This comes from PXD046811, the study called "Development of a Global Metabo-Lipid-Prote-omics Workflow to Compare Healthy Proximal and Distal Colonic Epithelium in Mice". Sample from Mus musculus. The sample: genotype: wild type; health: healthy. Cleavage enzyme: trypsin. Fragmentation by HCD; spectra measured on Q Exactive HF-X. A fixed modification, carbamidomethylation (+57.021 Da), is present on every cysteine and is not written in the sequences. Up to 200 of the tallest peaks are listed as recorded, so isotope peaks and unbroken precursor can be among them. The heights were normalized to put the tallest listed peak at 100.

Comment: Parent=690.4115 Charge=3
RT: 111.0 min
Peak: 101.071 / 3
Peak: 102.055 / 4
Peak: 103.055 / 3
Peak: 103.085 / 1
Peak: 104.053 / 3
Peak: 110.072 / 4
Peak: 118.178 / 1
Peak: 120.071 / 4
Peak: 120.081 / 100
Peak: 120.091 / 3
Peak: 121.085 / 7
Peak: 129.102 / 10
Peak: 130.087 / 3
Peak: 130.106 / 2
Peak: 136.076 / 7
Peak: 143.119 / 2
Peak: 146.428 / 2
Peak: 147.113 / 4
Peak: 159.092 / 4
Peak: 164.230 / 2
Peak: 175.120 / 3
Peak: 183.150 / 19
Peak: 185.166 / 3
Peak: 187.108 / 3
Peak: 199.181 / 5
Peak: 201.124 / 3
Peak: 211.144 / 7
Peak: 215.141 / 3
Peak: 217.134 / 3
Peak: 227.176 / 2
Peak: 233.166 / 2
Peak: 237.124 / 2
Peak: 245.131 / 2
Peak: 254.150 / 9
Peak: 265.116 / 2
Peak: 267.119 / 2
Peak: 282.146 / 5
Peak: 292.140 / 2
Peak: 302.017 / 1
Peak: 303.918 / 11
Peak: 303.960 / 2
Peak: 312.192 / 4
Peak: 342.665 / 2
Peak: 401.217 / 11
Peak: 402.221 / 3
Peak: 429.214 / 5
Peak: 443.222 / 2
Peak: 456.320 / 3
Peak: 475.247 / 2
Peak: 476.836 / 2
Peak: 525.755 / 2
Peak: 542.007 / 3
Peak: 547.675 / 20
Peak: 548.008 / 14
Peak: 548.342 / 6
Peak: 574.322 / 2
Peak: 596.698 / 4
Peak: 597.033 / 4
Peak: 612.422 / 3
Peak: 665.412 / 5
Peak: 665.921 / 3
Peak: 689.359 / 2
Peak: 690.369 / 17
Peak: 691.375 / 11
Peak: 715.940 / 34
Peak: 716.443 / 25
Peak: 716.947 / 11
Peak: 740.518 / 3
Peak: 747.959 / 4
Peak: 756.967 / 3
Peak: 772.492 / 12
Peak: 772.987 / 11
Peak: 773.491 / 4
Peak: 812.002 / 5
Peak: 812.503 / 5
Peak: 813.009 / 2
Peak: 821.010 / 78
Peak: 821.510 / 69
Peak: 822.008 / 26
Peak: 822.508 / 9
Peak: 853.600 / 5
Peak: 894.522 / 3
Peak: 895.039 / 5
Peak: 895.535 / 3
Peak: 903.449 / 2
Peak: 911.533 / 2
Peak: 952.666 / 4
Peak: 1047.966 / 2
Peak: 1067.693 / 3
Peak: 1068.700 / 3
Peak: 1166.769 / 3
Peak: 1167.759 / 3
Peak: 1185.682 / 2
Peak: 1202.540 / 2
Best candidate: [-17.0265]-QGIFPITYVDVLKRPLVK
Conf.: 99%
Modifications: cyclisation to pyroglutamate on the N-terminus
Error: +2.0 ppm
Intensity explained: 75%
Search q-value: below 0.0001
Taxon: Mus musculus
Measured neutral mass: 2068.213 Da
Order not fixed by the main ion series: Q1-I3, P15-V17
Peak labels:
147.113 → y1
456.320 → y4
612.422 → y5
740.518 → y6
853.600 → y7
952.666 → y8
476.836 → y8^2
1067.693 → y9
1166.769 → y10
665.412 → y11^2
715.940 → y12^2
772.492 → y13^2
821.010 → y14^2
596.698 → y15^3
282.146 → b3
429.214 → b4
903.449 → b8
129.102 → y1-H2O
130.087 → y1-NH3
812.002 → y14-H2O^2
265.116 → b3-NH3
254.150 → a3
401.217 → a4
183.150 → internal PI-CO
211.144 → internal PI
215.141 → internal IT
217.134 → internal FP-CO
245.131 → internal FP
312.192 → internal PIT
574.322 → internal PITYV
101.071 → imm(Q)
120.081 → imm(F)
136.076 → imm(Y)
121.085 → imm(F) M+1
130.106 → y1-H2O M+1
402.221 → a4 M+1
597.033 → y15^3 M+1
716.443 → y12^2 M+1
716.947 → y12^2 M+2
772.987 → y13^2 M+1
773.491 → y13^2 M+2
812.503 → y14-H2O^2 M+1
813.009 → y14-H2O^2 M+2
821.510 → y14^2 M+1
822.008 → y14^2 M+2
822.508 → y14^2 M+3
1068.700 → y9 M+1